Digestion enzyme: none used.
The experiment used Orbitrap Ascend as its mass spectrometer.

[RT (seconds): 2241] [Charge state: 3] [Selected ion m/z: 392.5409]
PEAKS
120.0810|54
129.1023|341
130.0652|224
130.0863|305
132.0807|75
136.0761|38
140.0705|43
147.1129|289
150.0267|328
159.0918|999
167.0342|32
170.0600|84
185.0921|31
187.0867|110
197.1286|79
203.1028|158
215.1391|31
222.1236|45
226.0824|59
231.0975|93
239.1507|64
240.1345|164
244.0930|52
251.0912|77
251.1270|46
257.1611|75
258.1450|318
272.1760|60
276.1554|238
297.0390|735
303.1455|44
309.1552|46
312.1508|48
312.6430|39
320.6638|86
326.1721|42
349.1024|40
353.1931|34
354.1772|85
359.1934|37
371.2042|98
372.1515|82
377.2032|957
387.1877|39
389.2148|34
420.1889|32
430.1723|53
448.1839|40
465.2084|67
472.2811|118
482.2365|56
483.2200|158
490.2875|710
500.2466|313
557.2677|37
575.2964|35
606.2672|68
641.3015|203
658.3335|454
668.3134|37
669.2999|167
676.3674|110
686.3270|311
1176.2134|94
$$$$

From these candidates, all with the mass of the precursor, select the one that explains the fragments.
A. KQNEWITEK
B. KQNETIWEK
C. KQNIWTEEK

A: KQNEWITEK.

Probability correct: 99%
Matched peaks: 120.0810 [b2-H2O^2], 129.1023 [y1-H2O], 130.0863 [y1-NH3], 147.1129 [y1], 159.0918 [Imm-W], 197.1286 [IT-H2O internal], 203.1028 [TE-CO internal], 215.1391 [IT internal], 226.0824 [NE-H2O internal], 231.0975 [TE internal], 239.1507 [b2-H2O], 240.1345 [b2-NH3], 244.0930 [NE internal], 257.1611 [b2], 258.1450 [y2-H2O], 276.1554 [y2], 353.1931 [b3-H2O], 354.1772 [b3-NH3], 359.1934 [y3-H2O], 371.2042 [b3], 372.1515 [QNE internal], 377.2032 [y3], 430.1723 [NEW internal], 472.2811 [y4-H2O], 482.2365 [b4-H2O], 483.2200 [b4-NH3], 490.2875 [y4], 500.2466 [b4], 658.3335 [a5], 668.3134 [b5-H2O], 669.2999 [b5-NH3], 676.3674 [y5], 686.3270 [b5]